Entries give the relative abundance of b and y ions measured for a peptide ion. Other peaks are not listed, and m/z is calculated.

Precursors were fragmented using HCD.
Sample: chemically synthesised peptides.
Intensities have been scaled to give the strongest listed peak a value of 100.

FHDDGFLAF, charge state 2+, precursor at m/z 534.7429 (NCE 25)
m/z = 166.086, int = 98, ion = y(1)
m/z = 237.123, int = 56, ion = y(2)
m/z = 285.135, int = 3, ion = b(2)
m/z = 350.207, int = 4, ion = y(3)
m/z = 400.162, int = 2, ion = b(3)
m/z = 416.685, int = 9, ion = b(7)++
m/z = 452.203, int = 4, ion = b(8)++
m/z = 515.188, int = 2, ion = b(4)
m/z = 572.210, int = 4, ion = b(5)
m/z = 719.278, int = 60, ion = b(6)
m/z = 832.362, int = 100, ion = b(7)
m/z = 903.400, int = 87, ion = b(8)

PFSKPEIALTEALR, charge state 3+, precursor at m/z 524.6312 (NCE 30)
m/z = 175.119, int = 10, ion = y(1)
m/z = 245.128, int = 13, ion = b(2)
m/z = 288.203, int = 3, ion = y(2)
m/z = 295.169, int = 5, ion = y(5)++
m/z = 332.160, int = 4, ion = b(3)
m/z = 343.679, int = 5, ion = b(6)++
m/z = 351.711, int = 3, ion = y(6)++
m/z = 359.240, int = 22, ion = y(3)
m/z = 400.221, int = 13, ion = b(7)++
m/z = 435.740, int = 18, ion = b(8)++
m/z = 460.255, int = 9, ion = b(4)
m/z = 488.283, int = 35, ion = y(4)
m/z = 492.282, int = 6, ion = b(9)++
m/z = 542.805, int = 3, ion = b(10)++
m/z = 556.819, int = 15, ion = y(10)++
m/z = 589.330, int = 100, ion = y(5)
m/z = 620.867, int = 7, ion = y(11)++
m/z = 664.383, int = 11, ion = y(12)++
m/z = 686.351, int = 10, ion = b(6)
m/z = 702.414, int = 55, ion = y(6)
m/z = 737.917, int = 23, ion = y(13)++
m/z = 773.452, int = 48, ion = y(7)
m/z = 799.435, int = 8, ion = b(7)
m/z = 870.472, int = 20, ion = b(8)
m/z = 886.536, int = 11, ion = y(8)
m/z = 983.556, int = 3, ion = b(9)
m/z = 1015.578, int = 3, ion = y(9)
m/z = 1112.631, int = 30, ion = y(10)

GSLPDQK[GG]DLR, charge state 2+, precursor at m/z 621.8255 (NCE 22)
m/z = 175.119, int = 2, ion = y(1)
m/z = 258.145, int = 2, ion = b(3)
m/z = 288.203, int = 15, ion = y(2)
m/z = 403.230, int = 2, ion = y(3)
m/z = 493.257, int = 100, ion = y(7)++
m/z = 549.799, int = 18, ion = y(8)++
m/z = 593.315, int = 3, ion = y(9)++
m/z = 645.368, int = 3, ion = y(4)
m/z = 773.426, int = 3, ion = y(5)
m/z = 840.421, int = 1, ion = b(7)
m/z = 888.453, int = 4, ion = y(6)
m/z = 955.448, int = 10, ion = b(8)
m/z = 985.506, int = 44, ion = y(7)
m/z = 1068.532, int = 2, ion = b(9)

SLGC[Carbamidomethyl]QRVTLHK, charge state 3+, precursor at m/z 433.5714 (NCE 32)
m/z = 147.113, int = 15, ion = y(1)
m/z = 201.123, int = 14, ion = b(2)
m/z = 284.172, int = 16, ion = y(2)
m/z = 351.671, int = 1, ion = b(6)++
m/z = 397.256, int = 2, ion = y(3)
m/z = 441.269, int = 2, ion = y(7)++
m/z = 498.303, int = 2, ion = y(4)
m/z = 521.285, int = 5, ion = y(8)++
m/z = 549.795, int = 100, ion = y(9)++
m/z = 606.338, int = 7, ion = y(10)++
m/z = 702.335, int = 7, ion = b(6)
m/z = 881.532, int = 1, ion = y(7)

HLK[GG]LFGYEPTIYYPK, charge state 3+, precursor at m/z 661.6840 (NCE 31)
m/z = 147.113, int = 6, ion = y(1)
m/z = 244.166, int = 35, ion = y(2)
m/z = 251.150, int = 13, ion = b(2)
m/z = 377.224, int = 6, ion = b(5)++
m/z = 405.735, int = 5, ion = b(6)++
m/z = 407.229, int = 23, ion = y(3)
m/z = 441.242, int = 69, ion = y(7)++
m/z = 487.266, int = 10, ion = b(7)++
m/z = 493.288, int = 9, ion = b(3)
m/z = 551.788, int = 8, ion = b(8)++
m/z = 570.292, int = 24, ion = y(4)
m/z = 587.295, int = 2, ion = y(9)++
m/z = 600.314, int = 2, ion = b(9)++
m/z = 606.372, int = 13, ion = b(4)
m/z = 650.838, int = 3, ion = b(10)++
m/z = 683.376, int = 17, ion = y(5)
m/z = 707.380, int = 2, ion = b(11)++
m/z = 753.441, int = 18, ion = b(5)
m/z = 784.424, int = 23, ion = y(6)
m/z = 810.462, int = 15, ion = b(6)
m/z = 870.443, int = 1, ion = b(13)++
m/z = 881.477, int = 100, ion = y(7)
m/z = 973.525, int = 20, ion = b(7)
m/z = 1010.519, int = 12, ion = y(8)
m/z = 1102.568, int = 23, ion = b(8)
m/z = 1173.583, int = 2, ion = y(9)
m/z = 1230.604, int = 3, ion = y(10)

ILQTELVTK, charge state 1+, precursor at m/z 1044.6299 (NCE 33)
m/z = 147.113, int = 7, ion = y(1)
m/z = 227.175, int = 25, ion = b(2)
m/z = 248.160, int = 38, ion = y(2)
m/z = 347.229, int = 29, ion = y(3)
m/z = 355.234, int = 60, ion = b(3)
m/z = 456.282, int = 26, ion = b(4)
m/z = 460.313, int = 58, ion = y(4)
m/z = 585.324, int = 100, ion = b(5)
m/z = 589.356, int = 28, ion = y(5)
m/z = 690.403, int = 34, ion = y(6)
m/z = 698.408, int = 46, ion = b(6)
m/z = 797.477, int = 9, ion = b(7)
m/z = 818.462, int = 17, ion = y(7)
m/z = 898.524, int = 3, ion = b(8)
m/z = 931.546, int = 10, ion = y(8)

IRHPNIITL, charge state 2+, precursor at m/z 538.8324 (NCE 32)
m/z = 132.102, int = 6, ion = y(1)
m/z = 233.150, int = 37, ion = y(2)
m/z = 270.192, int = 6, ion = b(2)
m/z = 309.677, int = 100, ion = b(5)++
m/z = 346.234, int = 1, ion = y(3)
m/z = 366.219, int = 87, ion = b(6)++
m/z = 407.251, int = 19, ion = b(3)
m/z = 422.761, int = 16, ion = b(7)++
m/z = 473.285, int = 8, ion = b(8)++
m/z = 618.347, int = 32, ion = b(5)
m/z = 731.431, int = 54, ion = b(6)
m/z = 844.515, int = 33, ion = b(7)
m/z = 945.563, int = 3, ion = b(8)
m/z = 963.573, int = 2, ion = y(8)

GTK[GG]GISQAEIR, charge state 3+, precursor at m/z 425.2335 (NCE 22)
m/z = 159.076, int = 7, ion = b(2)
m/z = 175.119, int = 6, ion = y(1)
m/z = 244.645, int = 7, ion = y(4)++
m/z = 286.164, int = 5, ion = b(5)++
m/z = 288.203, int = 21, ion = y(2)
m/z = 308.674, int = 7, ion = y(5)++
m/z = 329.680, int = 8, ion = b(6)++
m/z = 352.190, int = 23, ion = y(6)++
m/z = 393.709, int = 7, ion = b(7)++
m/z = 401.214, int = 8, ion = b(3)
m/z = 417.246, int = 42, ion = y(3)
m/z = 429.227, int = 3, ion = b(8)++
m/z = 437.243, int = 1, ion = y(8)++
m/z = 458.236, int = 6, ion = b(4)
m/z = 488.283, int = 100, ion = y(4)
m/z = 550.291, int = 2, ion = b(10)++
m/z = 558.312, int = 23, ion = y(9)++
m/z = 571.320, int = 31, ion = b(5)
m/z = 608.836, int = 2, ion = y(10)++
m/z = 616.341, int = 23, ion = y(5)
m/z = 658.352, int = 8, ion = b(6)
m/z = 703.373, int = 20, ion = y(6)
m/z = 786.410, int = 4, ion = b(7)
m/z = 873.479, int = 1, ion = y(8)

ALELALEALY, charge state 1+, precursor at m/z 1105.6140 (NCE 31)
m/z = 182.081, int = 2, ion = y(1)
m/z = 185.128, int = 33, ion = b(2)
m/z = 295.165, int = 2, ion = y(2)
m/z = 314.171, int = 88, ion = b(3)
m/z = 427.255, int = 55, ion = b(4)
m/z = 498.292, int = 100, ion = b(5)
m/z = 611.376, int = 32, ion = b(6)
m/z = 740.419, int = 35, ion = b(7)
m/z = 811.456, int = 27, ion = b(8)

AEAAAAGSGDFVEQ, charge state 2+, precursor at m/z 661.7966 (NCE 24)
m/z = 147.076, int = 100, ion = y(1)
m/z = 201.087, int = 9, ion = b(2)
m/z = 272.124, int = 20, ion = b(3)
m/z = 276.119, int = 34, ion = y(2)
m/z = 343.161, int = 17, ion = b(4)
m/z = 375.187, int = 6, ion = y(3)
m/z = 414.198, int = 19, ion = b(5)
m/z = 485.235, int = 19, ion = b(6)
m/z = 522.256, int = 3, ion = y(4)
m/z = 542.257, int = 6, ion = b(7)
m/z = 629.289, int = 6, ion = b(8)
m/z = 694.304, int = 6, ion = y(6)
m/z = 781.336, int = 5, ion = y(7)
m/z = 801.337, int = 9, ion = b(10)
m/z = 838.358, int = 18, ion = y(8)
m/z = 909.395, int = 17, ion = y(9)
m/z = 948.406, int = 21, ion = b(11)
m/z = 980.432, int = 7, ion = y(10)
m/z = 1047.474, int = 24, ion = b(12)
m/z = 1051.469, int = 2, ion = y(11)
m/z = 1176.517, int = 21, ion = b(13)

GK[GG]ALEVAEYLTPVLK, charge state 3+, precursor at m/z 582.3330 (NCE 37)
m/z = 147.113, int = 11, ion = y(1)
m/z = 228.663, int = 2, ion = y(4)++
m/z = 260.197, int = 35, ion = y(2)
m/z = 300.167, int = 7, ion = b(2)
m/z = 307.169, int = 1, ion = b(5)++
m/z = 356.703, int = 1, ion = b(6)++
m/z = 359.265, int = 6, ion = y(3)
m/z = 371.204, int = 13, ion = b(3)
m/z = 456.318, int = 100, ion = y(4)
m/z = 484.288, int = 12, ion = b(4)
m/z = 557.366, int = 54, ion = y(5)
m/z = 613.330, int = 38, ion = b(5)
m/z = 670.450, int = 36, ion = y(6)
m/z = 712.399, int = 29, ion = b(6)
m/z = 783.436, int = 17, ion = b(7)
m/z = 833.513, int = 33, ion = y(7)
m/z = 912.479, int = 15, ion = b(8)
m/z = 962.556, int = 14, ion = y(8)
m/z = 1033.593, int = 7, ion = y(9)
m/z = 1075.542, int = 4, ion = b(9)
m/z = 1132.661, int = 1, ion = y(10)

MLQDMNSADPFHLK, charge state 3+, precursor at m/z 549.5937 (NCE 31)
m/z = 147.113, int = 8, ion = y(1)
m/z = 245.132, int = 17, ion = b(2)
m/z = 260.197, int = 11, ion = y(2)
m/z = 321.192, int = 20, ion = y(5)++
m/z = 373.190, int = 5, ion = b(3)
m/z = 378.706, int = 4, ion = y(6)++
m/z = 397.256, int = 20, ion = y(3)
m/z = 457.740, int = 2, ion = y(8)++
m/z = 488.217, int = 12, ion = b(4)
m/z = 514.762, int = 2, ion = y(9)++
m/z = 544.324, int = 8, ion = y(4)
m/z = 580.282, int = 2, ion = y(10)++
m/z = 619.258, int = 6, ion = b(5)
m/z = 641.377, int = 100, ion = y(5)
m/z = 701.825, int = 2, ion = y(12)++
m/z = 733.301, int = 4, ion = b(6)
m/z = 756.404, int = 25, ion = y(6)
m/z = 758.367, int = 1, ion = y(13)++
m/z = 820.333, int = 4, ion = b(7)
m/z = 827.441, int = 14, ion = y(7)
m/z = 914.473, int = 16, ion = y(8)
m/z = 1028.516, int = 11, ion = y(9)
m/z = 1159.556, int = 4, ion = y(10)
m/z = 1274.583, int = 6, ion = y(11)

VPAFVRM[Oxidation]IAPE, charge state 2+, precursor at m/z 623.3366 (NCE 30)
m/z = 197.128, int = 7, ion = b(2)
m/z = 245.113, int = 100, ion = y(2)
m/z = 268.166, int = 5, ion = b(3)
m/z = 316.150, int = 8, ion = y(3)
m/z = 409.223, int = 4, ion = b(7)++
m/z = 415.234, int = 3, ion = b(4)
m/z = 416.223, int = 10, ion = y(7)++
m/z = 465.765, int = 8, ion = b(8)++
m/z = 501.284, int = 12, ion = b(9)++
m/z = 573.802, int = 12, ion = y(10)++
m/z = 670.404, int = 2, ion = b(6)
m/z = 732.371, int = 4, ion = y(6)
m/z = 817.439, int = 3, ion = b(7)
m/z = 831.439, int = 6, ion = y(7)
m/z = 930.523, int = 6, ion = b(8)
m/z = 978.508, int = 7, ion = y(8)
m/z = 1001.560, int = 37, ion = b(9)
m/z = 1049.545, int = 9, ion = y(9)
m/z = 1146.598, int = 4, ion = y(10)

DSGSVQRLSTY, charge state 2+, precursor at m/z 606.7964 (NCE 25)
m/z = 182.081, int = 65, ion = y(1)
m/z = 203.066, int = 31, ion = b(2)
m/z = 260.088, int = 7, ion = b(3)
m/z = 283.129, int = 100, ion = y(2)
m/z = 347.120, int = 35, ion = b(4)
m/z = 365.678, int = 9, ion = b(7)++
m/z = 370.161, int = 19, ion = y(3)
m/z = 422.220, int = 9, ion = b(8)++
m/z = 433.740, int = 5, ion = y(7)++
m/z = 446.188, int = 13, ion = b(5)
m/z = 465.736, int = 10, ion = b(9)++
m/z = 477.256, int = 2, ion = y(8)++
m/z = 483.245, int = 5, ion = y(4)
m/z = 505.767, int = 14, ion = y(9)++
m/z = 516.259, int = 9, ion = b(10)++
m/z = 549.283, int = 4, ion = y(10)++
m/z = 574.247, int = 6, ion = b(6)
m/z = 639.346, int = 35, ion = y(5)
m/z = 730.348, int = 21, ion = b(7)
m/z = 767.405, int = 81, ion = y(6)
m/z = 843.432, int = 50, ion = b(8)
m/z = 866.473, int = 43, ion = y(7)
m/z = 930.464, int = 64, ion = b(9)
m/z = 953.505, int = 18, ion = y(8)
m/z = 1010.527, int = 29, ion = y(9)
m/z = 1031.512, int = 29, ion = b(10)